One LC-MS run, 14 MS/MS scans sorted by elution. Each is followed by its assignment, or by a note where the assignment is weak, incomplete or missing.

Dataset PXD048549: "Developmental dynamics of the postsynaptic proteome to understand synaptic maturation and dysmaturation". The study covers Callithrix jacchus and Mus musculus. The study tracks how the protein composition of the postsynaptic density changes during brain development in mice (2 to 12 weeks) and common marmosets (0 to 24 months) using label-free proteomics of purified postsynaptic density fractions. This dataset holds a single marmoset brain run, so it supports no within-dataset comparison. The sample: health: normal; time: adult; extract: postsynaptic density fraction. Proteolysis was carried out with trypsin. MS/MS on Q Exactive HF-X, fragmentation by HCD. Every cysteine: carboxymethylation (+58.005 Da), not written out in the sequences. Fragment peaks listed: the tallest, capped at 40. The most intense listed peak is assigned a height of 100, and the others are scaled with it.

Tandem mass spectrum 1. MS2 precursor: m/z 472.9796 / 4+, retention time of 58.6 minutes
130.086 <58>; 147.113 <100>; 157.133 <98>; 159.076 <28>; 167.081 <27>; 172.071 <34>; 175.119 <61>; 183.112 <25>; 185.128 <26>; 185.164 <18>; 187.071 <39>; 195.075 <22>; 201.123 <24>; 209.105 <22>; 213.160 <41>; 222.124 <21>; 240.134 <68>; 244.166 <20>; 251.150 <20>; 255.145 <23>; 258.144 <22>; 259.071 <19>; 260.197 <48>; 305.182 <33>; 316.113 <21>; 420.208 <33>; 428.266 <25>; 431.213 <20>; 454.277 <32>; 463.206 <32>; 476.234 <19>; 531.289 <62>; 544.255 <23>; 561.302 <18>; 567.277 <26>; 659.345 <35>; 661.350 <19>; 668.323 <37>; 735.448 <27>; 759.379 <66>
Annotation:
ion	m/z
y1	147.113
y4	476.234
y6	661.350
y15³⁺	544.255
b2	258.144
y1-NH3	130.086
b2-H2O	240.134
int(DAE)	316.113
Hits: {"EKPDKDAQDAEGKAEEK at M+1": "likely"}

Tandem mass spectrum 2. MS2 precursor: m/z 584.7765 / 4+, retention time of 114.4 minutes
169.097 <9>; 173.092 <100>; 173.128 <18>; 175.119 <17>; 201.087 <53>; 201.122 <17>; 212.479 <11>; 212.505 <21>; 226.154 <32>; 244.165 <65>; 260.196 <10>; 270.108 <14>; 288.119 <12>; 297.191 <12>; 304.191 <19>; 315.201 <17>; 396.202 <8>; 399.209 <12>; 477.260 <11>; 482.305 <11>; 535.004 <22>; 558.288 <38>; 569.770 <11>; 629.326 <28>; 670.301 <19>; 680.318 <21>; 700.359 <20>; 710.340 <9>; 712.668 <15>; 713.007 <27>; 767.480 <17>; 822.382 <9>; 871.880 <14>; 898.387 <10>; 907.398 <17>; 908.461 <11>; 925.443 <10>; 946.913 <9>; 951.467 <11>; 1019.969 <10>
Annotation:
ion	m/z
y2	244.165
y3	315.201
y6	558.288
y7	629.326
y8	700.359
y9²⁺	399.209
y18²⁺	871.880
y19²⁺	907.398
y21²⁺	1019.969
y21³⁺	680.318
y22³⁺	712.668
b2	201.087
b20²⁺	946.913
y2-H2O	226.154
y3-H2O	297.191
y19-H2O²⁺	898.387
a2	173.092
int(AP)	169.097
y22³⁺ isotope	713.007
Hits: {"AEPPKAPEQEQAAPGPAAGGEAPK with a calcium ion in place of two protons (+37.947 Da) (unlocalised)": "possible"}

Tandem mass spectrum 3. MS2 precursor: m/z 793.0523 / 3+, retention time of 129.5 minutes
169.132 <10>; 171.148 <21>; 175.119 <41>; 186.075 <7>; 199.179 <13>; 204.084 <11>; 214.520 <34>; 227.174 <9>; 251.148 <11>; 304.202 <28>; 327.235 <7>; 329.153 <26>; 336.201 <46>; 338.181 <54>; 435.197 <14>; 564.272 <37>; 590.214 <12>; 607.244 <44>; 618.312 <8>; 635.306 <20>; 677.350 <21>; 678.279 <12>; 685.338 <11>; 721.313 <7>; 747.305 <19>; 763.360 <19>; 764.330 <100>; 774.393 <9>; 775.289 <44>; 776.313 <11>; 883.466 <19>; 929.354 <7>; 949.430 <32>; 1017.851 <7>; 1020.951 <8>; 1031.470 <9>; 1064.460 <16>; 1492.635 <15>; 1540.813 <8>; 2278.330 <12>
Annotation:
ion	m/z
y1	175.119
y2	338.181
y4	564.272
y5	635.306
y6	763.360
y8	949.430
y9	1064.460
y13	1492.635
b3	336.201
b7	883.466
a2	171.148
int(RN(deam)G)	329.153
int(YRN(deam))	435.197
Hits: {"VVHLYRN(deam)GKDQDGEQAPEYR at M+2": "probable"}

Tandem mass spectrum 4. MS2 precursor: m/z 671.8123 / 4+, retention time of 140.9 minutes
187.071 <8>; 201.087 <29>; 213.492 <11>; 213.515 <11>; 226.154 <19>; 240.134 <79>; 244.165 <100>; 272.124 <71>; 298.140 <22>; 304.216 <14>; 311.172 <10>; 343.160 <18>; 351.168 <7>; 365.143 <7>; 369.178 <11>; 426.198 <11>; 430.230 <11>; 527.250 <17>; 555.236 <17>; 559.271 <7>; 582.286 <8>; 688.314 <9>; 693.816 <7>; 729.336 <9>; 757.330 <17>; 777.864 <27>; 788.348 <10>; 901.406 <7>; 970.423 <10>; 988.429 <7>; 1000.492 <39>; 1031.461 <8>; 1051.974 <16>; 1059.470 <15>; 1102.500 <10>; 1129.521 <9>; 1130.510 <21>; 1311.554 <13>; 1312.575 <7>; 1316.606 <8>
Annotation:
ion	m/z
y2	244.165
y4	430.230
y5	559.271
y6	688.314
y9	1000.492
y10	1129.521
y13²⁺	693.816
y14²⁺	729.336
y15²⁺	777.864
y21²⁺	1051.974
b3	272.124
b4	343.160
b7	582.286
b10	901.406
b11	988.429
b12	1059.470
b13	1130.510
y2-H2O	226.154
b11-H2O	970.423
int(GE)	187.071
int(AE)	201.087
int(APA)	240.134
int(EAP)	298.140
int(APAA)	311.172
int(AEAP)	369.178
int(PAAGE)	426.198
int(PAAGEE)	555.236
Hits: {"AAEAPAAPAESAAPAAGEEPSKEEGEPK plus a sodium ion in place of a proton (+21.982 Da), site not determined": "probable"}

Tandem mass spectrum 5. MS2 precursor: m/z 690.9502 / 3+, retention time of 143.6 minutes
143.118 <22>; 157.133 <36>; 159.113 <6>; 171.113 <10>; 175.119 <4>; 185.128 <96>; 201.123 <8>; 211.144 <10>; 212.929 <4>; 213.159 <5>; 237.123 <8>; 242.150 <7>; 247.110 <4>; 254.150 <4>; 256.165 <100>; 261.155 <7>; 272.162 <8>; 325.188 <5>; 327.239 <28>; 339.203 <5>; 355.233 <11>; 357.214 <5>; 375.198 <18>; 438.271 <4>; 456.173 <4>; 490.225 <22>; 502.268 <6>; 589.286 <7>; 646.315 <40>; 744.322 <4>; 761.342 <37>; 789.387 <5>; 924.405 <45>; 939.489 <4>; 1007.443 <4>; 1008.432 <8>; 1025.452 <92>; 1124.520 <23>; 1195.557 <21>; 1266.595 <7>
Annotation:
ion	m/z
y1	175.119
y4	502.268
y7	789.387
Hits: {"SCGDQNTLM(ox)EESAEQAQR": "unlikely"}

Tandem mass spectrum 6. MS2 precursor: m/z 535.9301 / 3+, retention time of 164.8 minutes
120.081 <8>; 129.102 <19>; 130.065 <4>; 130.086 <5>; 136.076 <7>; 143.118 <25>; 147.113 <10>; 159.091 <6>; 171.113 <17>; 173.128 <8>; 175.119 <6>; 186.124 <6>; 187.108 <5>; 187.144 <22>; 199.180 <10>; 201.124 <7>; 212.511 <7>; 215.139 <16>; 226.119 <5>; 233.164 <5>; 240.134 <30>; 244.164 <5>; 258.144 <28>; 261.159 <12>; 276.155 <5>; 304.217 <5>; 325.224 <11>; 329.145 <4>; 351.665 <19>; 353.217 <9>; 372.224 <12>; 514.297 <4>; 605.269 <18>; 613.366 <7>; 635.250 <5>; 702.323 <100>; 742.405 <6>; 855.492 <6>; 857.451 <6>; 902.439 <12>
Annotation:
ion	m/z
y1	147.113
y2	276.155
y1-H2O	129.102
y1-NH3	130.086
y2-H2O	258.144
a2	215.139
immonium F	120.081
Hits: {"ELEAQRAGFGAEAEK": "unlikely", "VNDVCTN(deam)GQDLIKK": "unlikely"}
Different peptides fit this precursor.

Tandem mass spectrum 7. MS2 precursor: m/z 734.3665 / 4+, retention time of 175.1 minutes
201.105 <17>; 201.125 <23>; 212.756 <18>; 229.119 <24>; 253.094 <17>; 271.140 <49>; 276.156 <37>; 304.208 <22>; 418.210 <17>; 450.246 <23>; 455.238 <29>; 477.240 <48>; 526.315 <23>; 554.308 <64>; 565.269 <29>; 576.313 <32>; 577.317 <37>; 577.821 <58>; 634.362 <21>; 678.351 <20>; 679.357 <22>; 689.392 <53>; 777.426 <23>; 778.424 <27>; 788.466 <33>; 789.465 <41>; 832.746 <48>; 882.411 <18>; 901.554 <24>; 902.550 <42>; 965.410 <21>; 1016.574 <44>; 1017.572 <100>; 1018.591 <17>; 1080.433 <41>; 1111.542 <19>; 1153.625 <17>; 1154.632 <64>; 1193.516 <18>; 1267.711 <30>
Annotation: no ion series assigned
Hits: not identified

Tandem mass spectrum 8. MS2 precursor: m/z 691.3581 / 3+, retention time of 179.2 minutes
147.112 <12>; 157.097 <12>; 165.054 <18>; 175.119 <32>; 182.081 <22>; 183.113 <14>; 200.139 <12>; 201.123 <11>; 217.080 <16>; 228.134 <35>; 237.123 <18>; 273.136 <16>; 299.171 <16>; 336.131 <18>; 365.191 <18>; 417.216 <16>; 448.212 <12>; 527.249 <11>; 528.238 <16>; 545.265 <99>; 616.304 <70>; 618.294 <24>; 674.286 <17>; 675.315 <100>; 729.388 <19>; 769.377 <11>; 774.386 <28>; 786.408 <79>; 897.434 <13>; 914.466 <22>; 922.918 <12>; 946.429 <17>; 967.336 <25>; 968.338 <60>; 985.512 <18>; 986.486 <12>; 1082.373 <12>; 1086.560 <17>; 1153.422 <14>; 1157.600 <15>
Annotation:
ion	m/z
y1	175.119
y4	448.212
y5	545.265
y5²⁺	273.136
y6	616.304
y7	729.388
y7²⁺	365.191
y8	786.408
y9	914.466
y10	985.512
y19²⁺	986.486
b2	157.097
b10	1086.560
b11	1157.600
y5-H2O	527.249
y5-NH3	528.238
y8-NH3	769.377
y9-NH3	897.434
int(QGL)	299.171
Hits: {"VGSSM(ox)RPLLEAQGLAPSGER at M+1": "confident"}
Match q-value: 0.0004

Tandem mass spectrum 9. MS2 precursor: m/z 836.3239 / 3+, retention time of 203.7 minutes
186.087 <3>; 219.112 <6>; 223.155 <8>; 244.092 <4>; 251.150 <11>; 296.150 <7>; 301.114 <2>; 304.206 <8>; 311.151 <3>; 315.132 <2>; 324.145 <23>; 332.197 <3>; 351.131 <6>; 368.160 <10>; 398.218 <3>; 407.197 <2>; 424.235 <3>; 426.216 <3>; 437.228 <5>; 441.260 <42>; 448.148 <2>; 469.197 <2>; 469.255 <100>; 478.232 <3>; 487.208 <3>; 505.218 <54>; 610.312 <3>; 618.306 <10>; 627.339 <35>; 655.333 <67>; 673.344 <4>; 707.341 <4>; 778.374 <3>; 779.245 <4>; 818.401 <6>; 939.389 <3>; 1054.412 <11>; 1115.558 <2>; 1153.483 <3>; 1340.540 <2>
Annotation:
ion	m/z
y3	407.197
y4	478.232
y6	707.341
y7	778.374
y8	939.389
y9	1054.412
y10	1153.483
b2	186.087
b3	301.114
b4	448.148
b7	779.245
Hits: {"NADM(ox)SEDMQQDAVDCATQAMEK at M+2": "probable"}
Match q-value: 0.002

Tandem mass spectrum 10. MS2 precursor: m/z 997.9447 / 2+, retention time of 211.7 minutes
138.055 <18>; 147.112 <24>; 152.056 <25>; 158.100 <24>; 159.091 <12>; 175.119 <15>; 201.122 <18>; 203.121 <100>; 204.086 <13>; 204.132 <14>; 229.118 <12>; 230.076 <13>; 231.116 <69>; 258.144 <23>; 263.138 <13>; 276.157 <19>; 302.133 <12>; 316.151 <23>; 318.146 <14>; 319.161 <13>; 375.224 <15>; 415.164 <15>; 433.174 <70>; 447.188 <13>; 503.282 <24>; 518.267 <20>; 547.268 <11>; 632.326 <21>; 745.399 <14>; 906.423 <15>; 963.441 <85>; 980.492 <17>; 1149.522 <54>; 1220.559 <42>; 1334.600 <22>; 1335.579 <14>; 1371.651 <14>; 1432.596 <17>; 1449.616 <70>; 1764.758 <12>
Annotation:
ion	m/z
y1	147.112
y2	276.157
y3	375.224
y4	503.282
y5	632.326
y6	745.399
y7	906.423
y8	963.441
y9	1149.522
y10	1220.559
y11	1335.579
y12	1449.616
y15	1764.758
b2	231.116
b3	318.146
b4	433.174
y2-H2O	258.144
y12-NH3	1432.596
b4-H2O	415.164
a2	203.121
int(DI-CO)	201.122
int(DI)	229.118
int(NN(deam))	230.076
int(VSD)	302.133
int(SDI)	316.151
immonium W	159.091
Hits: {"MVSDINN(deam)AWGCLEQVEK": "possible", "MVSDIN(deam)NAWGCLEQVEK": "unlikely"}
The site of the modification is ambiguous.

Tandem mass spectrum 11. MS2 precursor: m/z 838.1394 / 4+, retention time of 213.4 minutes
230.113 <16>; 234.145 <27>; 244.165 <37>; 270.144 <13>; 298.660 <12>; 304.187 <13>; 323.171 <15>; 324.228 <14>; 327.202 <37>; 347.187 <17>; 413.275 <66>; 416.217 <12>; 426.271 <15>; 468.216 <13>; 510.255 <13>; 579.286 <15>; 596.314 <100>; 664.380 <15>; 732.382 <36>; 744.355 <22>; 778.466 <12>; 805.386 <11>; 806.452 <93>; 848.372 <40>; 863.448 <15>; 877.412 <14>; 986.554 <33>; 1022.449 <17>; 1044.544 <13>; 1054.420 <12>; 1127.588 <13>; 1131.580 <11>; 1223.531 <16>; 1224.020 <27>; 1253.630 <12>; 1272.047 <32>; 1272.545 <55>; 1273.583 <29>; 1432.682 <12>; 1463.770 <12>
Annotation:
ion	m/z
y2	234.145
y4	510.255
y6	744.355
y8	1022.449
y17²⁺	1054.420
y21²⁺	1272.047
y21³⁺	848.372
b6	596.314
b6²⁺	298.660
b7²⁺	347.187
b8	806.452
b6-NH3	579.286
int(PPQ)	323.171
y21²⁺ isotope	1272.545
Hits: {"KPAQGNPLPPQIFNGDRYCGDYDSFFESK at M+1": "probable"}
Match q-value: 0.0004

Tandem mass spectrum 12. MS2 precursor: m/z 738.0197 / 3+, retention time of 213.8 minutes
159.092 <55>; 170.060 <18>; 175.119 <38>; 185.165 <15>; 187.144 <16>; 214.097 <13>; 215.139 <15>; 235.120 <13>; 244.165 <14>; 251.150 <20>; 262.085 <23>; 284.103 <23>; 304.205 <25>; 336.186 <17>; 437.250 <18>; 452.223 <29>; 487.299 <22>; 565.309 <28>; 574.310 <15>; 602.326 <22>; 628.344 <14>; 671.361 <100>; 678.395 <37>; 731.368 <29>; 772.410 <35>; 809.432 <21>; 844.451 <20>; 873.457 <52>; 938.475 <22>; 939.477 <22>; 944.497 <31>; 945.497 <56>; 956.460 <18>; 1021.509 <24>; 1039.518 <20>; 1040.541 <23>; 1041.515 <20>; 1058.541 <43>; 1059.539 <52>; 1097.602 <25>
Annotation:
ion	m/z
y1	175.119
y4	487.299
y5	602.326
y6	731.368
y7	844.451
y8	945.497
y17²⁺	956.460
b2-NH3	284.103
immonium W	159.092
Hits: {"WNTDNTLGTEITLEDQLAR plus a sodium ion in place of a proton (+21.982 Da), site not determined": "possible"}

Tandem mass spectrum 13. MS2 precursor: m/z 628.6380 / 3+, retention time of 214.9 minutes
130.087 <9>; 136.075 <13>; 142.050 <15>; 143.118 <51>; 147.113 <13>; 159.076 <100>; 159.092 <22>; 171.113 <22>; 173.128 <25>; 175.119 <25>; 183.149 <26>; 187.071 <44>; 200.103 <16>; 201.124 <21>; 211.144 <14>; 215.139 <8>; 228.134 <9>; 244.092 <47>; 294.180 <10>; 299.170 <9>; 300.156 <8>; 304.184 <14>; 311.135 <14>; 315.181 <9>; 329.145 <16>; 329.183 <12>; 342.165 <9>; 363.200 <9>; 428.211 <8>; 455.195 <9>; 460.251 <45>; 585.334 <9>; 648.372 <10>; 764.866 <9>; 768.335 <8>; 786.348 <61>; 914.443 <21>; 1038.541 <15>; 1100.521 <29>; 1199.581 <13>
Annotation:
ion	m/z
y1	147.113
y2	294.180
y3	455.195
y6	786.348
y7	914.443
y8	1100.521
y9	1199.581
b2	187.071
b3	244.092
y1-NH3	130.087
y6-H2O	768.335
a2	159.076
int(GI-CO)	143.118
int(GI)	171.113
int(AQ)	200.103
int(QV)	228.134
int(AQV)	299.170
int(GIE)	300.156
int(EAQ-H2O)	311.135
int(WK)	315.181
int(EAQ)	329.145
int(EAQV)	428.211
int(KPSF)	460.251
immonium W	159.092
Hits: {"N(deam)AGIEAQVWKPSFCFK": "probable"}
Mass error: -0.1 ppm; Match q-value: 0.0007

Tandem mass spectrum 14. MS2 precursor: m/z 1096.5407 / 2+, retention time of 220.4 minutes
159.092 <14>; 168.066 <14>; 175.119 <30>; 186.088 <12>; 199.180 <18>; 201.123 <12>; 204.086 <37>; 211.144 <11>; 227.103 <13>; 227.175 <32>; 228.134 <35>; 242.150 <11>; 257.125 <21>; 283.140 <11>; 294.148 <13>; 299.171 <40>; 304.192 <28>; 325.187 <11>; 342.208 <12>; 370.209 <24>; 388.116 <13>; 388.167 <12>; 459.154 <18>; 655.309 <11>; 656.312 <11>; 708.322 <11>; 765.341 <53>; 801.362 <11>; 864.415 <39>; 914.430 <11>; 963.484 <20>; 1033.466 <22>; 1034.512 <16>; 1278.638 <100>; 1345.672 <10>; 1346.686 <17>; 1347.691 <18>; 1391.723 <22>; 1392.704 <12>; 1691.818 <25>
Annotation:
ion	m/z
y6	708.322
y7	765.341
y8	864.415
y9	963.484
y10	1034.512
y12	1278.638
y13	1391.723
y16	1691.818
b2	228.134
b3	299.171
b4	370.209
b8	801.362
b9	914.430
int(NA)	186.088
int(LP)	211.144
int(QL)	242.150
int(NAA)	257.125
int(NAAM)	388.167
Hits: {"INAAMN(deam)GQLPFAVVGSMDEVK": "probable"}
Mass error: +0.7 ppm; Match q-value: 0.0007